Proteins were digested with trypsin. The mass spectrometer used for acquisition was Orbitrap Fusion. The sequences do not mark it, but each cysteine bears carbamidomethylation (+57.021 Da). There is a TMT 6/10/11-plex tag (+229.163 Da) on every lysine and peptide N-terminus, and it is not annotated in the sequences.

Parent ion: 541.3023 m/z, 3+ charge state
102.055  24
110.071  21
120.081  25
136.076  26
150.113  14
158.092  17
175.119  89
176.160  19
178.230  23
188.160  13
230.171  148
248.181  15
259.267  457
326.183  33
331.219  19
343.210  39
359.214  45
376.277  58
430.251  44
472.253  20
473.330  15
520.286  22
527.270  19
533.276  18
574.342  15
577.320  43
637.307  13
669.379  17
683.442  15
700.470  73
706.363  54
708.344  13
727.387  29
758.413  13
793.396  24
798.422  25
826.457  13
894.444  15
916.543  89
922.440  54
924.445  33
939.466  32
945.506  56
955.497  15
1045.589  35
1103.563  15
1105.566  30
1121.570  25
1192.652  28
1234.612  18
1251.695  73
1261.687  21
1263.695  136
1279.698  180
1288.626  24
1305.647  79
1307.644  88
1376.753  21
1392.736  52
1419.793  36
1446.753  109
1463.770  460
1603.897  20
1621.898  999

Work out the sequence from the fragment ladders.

Precursor m/z = 541.3023, charge = 3+, neutral mass = 1620.885 Da.

From the C-terminus, the y series, with water plus one proton (19.018) as its origin:
y1 175.119: +156.101 = R
y3 343.210: +168.091 = a gap that may be A + P (this step gives no order)
y4 700.470: +357.260 = K(+229.16)
y6 916.543: +216.073 = a gap that may be D + T, or E + S (this step gives no order)
y7 1045.589: +129.046 = E
y8 1192.652: +147.063 = F
y9 1263.695: +71.043 = A
Interval from the last y ion to the full peptide (MH+): 358.20 = E with the terminal +229.16

b ladder (N-terminus first), start = proton (1.007):
b1 359.214: +358.207 = E with the terminal +229.16
b2 430.251: +71.037 = A
b3 577.320: +147.069 = F
b4 706.363: +129.043 = E
b5 793.396: +87.033 = S
b6 922.440: +129.044 = E
b7 1279.698: +357.258 = K(+229.16)
b8 1376.753: +97.055 = P
(MH+ - H2O) less the final b ion: 227.13 = a gap that may be A + R, or L/I + N, or Q + V (this step gives no order)

The complement of y 175.119 lies 71.03 from b 1376.753: A

The peptide that matches is EAFESEKPAR, with a calculated mass of 1620.888 Da.

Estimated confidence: near certain, 99%
Marked peaks:
imm(E)	102.055
imm(F)	120.081
y1-NH3+	158.092
y1+	175.119
whole tag	230.171
y3-NH3+	326.183
a1+	331.219
y3+	343.210
b1+	359.214
b2+	430.251
int SEK	574.342
b3+	577.320
y4-NH3+	683.442
y4+	700.470
b4+	706.363
b5+	793.396
a6+	894.444
y6+	916.543
b6+	922.440
y7+	1045.589
y8+	1192.652
a7+	1251.695
b7-H2O+	1261.687
y9+	1263.695
b7+	1279.698
b8+	1376.753
parent+	1621.898
Further peaks fit a co-eluting peptide: NEPVEVTVNTHR (3+, m/z 541.96): y4+ 527.270, b4+ 669.379, y6+ 727.387, b5+ 798.422, y7+ 826.457, y8+ 955.497